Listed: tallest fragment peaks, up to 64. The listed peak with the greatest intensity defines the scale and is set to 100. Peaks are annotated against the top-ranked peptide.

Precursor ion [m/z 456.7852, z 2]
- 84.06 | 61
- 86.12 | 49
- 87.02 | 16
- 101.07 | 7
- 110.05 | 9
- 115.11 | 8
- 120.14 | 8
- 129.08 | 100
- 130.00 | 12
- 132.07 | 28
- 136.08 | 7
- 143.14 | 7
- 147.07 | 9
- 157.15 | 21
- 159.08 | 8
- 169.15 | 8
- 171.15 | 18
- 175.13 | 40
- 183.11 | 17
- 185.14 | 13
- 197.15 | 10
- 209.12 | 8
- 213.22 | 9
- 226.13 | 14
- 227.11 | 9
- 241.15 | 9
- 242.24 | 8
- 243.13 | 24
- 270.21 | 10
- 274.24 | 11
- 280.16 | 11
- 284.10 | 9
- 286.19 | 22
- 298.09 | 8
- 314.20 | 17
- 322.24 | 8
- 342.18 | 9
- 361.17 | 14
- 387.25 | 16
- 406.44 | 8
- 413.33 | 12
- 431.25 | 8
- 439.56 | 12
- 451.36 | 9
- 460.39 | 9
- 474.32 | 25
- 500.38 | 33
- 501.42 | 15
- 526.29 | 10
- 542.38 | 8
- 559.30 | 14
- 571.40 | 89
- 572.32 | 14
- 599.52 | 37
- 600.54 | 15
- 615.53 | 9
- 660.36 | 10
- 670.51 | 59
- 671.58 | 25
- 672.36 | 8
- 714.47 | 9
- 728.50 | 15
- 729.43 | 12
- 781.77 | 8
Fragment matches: 175.13 [y1 +R], 274.24 [y2 +V], 387.25 [y3 +L], 500.38 [y4 +L], 599.52 [y5 +V], 670.51 [y6 +A], 243.13 [b2 +NQ], 314.20 [b3 +A], 413.33 [b4 +V], 526.29 [b5 +L], 157.15 [y1-H2O], 226.13 [b2-NH3], 286.19 [a3], 86.12 [Imm-L/I], 501.42 [y4 isotope], 600.54 [y5 isotope], 671.58 [y6 isotope]
Match: NQAVLLVR
Assignment confidence: very strong
Could also be: -
Modifications: none
Chemical formula: C40H73N13O11
Precursor mass error: +0.7 ppm
Intensity explained: 37%
Bond coverage: 6 of 7
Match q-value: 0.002
Protein: K Homology domain-containing protein (TGME49_209210, S8FEY2)
Residues: 710-717
Observed mass: 911.556 Da
Order taken from the database: N1-Q2

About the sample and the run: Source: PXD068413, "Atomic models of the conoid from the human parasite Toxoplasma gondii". The sample under study is from Toxoplasma gondii. For digestion, trypsin was used. Acquired on Orbitrap Eclipse. Low-resolution MS/MS; allow 0.5 m/z on fragment masses.